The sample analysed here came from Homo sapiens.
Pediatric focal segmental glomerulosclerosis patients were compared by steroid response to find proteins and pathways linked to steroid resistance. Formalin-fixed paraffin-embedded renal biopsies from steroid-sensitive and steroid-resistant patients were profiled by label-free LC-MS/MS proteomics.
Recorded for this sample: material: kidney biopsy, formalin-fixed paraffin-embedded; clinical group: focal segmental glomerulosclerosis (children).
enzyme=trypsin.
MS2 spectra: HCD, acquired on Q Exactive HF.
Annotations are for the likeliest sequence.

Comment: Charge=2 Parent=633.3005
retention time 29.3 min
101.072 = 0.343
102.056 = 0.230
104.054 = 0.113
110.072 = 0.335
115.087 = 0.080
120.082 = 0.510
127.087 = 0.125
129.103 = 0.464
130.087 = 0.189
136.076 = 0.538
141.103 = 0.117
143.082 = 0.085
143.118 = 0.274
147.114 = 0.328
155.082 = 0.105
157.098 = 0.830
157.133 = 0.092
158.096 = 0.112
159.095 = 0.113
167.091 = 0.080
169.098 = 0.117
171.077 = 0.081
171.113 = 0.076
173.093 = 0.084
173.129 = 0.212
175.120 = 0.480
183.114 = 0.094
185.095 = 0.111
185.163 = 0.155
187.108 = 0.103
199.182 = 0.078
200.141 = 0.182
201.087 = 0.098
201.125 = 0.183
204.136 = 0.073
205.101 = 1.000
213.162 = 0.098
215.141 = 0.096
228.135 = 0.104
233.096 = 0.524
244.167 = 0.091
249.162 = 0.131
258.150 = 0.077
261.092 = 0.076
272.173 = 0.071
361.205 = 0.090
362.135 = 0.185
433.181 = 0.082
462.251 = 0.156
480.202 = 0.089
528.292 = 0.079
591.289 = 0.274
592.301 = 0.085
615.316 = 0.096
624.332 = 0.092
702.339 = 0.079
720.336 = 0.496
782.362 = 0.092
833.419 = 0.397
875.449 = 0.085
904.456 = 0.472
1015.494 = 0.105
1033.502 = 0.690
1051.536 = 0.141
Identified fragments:
* 175.120 = y1
* 361.205 = y2
* 462.251 = y3
* 591.289 = y4
* 720.336 = y5
* 833.419 = y6
* 904.456 = y7
* 1033.502 = y8
* 233.096 = b2
* 362.135 = b3
* 433.181 = b4
* 158.096 = y1-NH3
* 1015.494 = y8-H2O
* 205.101 = a2
* 102.056 = Imm-E
* 104.054 = Imm-M
* 159.095 = Imm-W
Proposed sequence: TMEALEETWR
Certainty: confident, 99%
Modified residues: none | Elemental formula: C54H84N14O19S | Calculated mass: 1264.5758 Da | Error: +8.4 ppm | Bonds covered: 8 of 9 | Taxon: Homo sapiens | Cleavage: one end was not made by the enzyme